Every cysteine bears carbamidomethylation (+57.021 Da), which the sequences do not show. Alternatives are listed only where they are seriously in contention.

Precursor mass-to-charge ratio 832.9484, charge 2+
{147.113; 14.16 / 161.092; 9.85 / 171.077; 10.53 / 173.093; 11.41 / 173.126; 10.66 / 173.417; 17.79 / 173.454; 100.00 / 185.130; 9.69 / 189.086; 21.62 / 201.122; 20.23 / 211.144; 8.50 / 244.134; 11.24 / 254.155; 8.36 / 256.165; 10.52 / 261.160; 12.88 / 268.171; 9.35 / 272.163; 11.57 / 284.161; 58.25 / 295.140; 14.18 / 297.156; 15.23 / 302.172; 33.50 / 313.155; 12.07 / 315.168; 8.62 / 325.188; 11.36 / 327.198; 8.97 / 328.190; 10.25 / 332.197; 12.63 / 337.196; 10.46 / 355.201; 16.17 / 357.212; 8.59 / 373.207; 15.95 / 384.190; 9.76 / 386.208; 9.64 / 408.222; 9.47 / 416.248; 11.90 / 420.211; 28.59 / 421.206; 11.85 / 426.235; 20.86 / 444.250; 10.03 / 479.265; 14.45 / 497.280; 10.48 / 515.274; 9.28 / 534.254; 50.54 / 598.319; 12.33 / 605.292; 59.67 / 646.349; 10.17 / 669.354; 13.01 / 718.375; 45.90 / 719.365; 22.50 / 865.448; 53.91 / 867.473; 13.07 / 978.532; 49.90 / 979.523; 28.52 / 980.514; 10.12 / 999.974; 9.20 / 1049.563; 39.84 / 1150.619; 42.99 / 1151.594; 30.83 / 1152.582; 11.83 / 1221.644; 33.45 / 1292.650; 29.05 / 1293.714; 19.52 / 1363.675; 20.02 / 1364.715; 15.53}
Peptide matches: {"TSIAAATALFLANSGEK": 0.99}
PTMs: none | Calculated mass: 1663.8781 Da | Bond coverage: 13 of 16 | Source protein: arsenite-transporting ATPase (arsA, D5REL5) | Position in protein: 15-31 | Protein's organism: Fusobacterium nucleatum | Precursor neutral mass: 1663.882 Da | Stretches of unproven order: T1-S2, S14-E16
Assigned peaks:
147.113	y1
420.211	y4
534.254	y5
605.292	y6
718.375	y7
865.448	y8
978.532	y9
1049.563	y10
1150.619	y11
1221.644	y12
189.086	b2
302.172	b3
373.207	b4
444.250	b5
515.274	b6
315.168	y3-H2O
171.077	b2-H2O
284.161	b3-H2O
355.201	b4-H2O
426.235	b5-H2O
497.280	b6-H2O
598.319	b7-H2O
669.354	b8-H2O
161.092	a2
173.093	int. AT
185.130	int. IA
201.122	int. SI
256.165	int. IAA
261.160	int. LF
272.163	int. SIA
332.197	int. ALF
357.212	int. ATAL
386.208	int. LANS

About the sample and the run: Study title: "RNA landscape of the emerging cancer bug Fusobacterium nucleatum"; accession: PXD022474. Biological source: Fusobacterium nucleatum subsp. nucleatum ATCC 23726. Experimental condition: strain: ATCC 23726. Peptides were produced with trypsin as the protease. Instrument used: Orbitrap Fusion. Fragmentation used: HCD.